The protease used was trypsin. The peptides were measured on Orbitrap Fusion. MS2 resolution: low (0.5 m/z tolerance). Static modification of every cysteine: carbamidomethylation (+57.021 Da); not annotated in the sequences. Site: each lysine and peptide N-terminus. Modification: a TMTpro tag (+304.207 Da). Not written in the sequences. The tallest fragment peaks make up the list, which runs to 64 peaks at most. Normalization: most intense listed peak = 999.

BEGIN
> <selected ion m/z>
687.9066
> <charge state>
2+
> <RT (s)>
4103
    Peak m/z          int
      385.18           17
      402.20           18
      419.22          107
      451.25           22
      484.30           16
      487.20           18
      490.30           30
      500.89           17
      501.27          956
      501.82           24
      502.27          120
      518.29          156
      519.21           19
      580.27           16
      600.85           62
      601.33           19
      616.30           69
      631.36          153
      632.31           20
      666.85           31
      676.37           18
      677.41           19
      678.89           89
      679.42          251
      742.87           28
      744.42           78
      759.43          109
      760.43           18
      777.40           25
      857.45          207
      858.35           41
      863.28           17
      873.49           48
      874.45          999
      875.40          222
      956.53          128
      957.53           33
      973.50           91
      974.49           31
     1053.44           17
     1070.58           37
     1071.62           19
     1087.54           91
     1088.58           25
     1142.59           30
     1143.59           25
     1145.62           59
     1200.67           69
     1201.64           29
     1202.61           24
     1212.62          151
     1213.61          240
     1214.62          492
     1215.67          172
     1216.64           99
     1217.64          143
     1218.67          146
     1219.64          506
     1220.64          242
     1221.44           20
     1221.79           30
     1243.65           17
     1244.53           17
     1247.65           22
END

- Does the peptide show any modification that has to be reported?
  No, none to report.

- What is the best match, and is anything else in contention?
  NVLQDVNLR - 99%

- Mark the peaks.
  402.20 y3+; 419.22 b1+; 490.30 a2+; 501.27 y4+; 518.29 b2+; 519.21 b2+ 13C; 616.30 y5+; 631.36 b3+; 632.31 b3+ 13C; 678.89 prec-H2O++; 744.42 y6+; 759.43 b4+; 760.43 b4+ 13C; 857.45 y7+; 858.35 y7+ 13C; 874.45 b5+; 875.40 b5+ 13C; 956.53 y8+; 957.53 y8+ 13C; 973.50 b6+; 974.49 b6+ 13C; 1070.58 b7-NH3+; 1071.62 b7-NH3+ 13C; 1087.54 b7+; 1088.58 b7+ 13C; 1200.67 b8+; 1201.64 b8+ 13C

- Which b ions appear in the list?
  b1, b2, b3, b4, b5, b6, b7 and b8.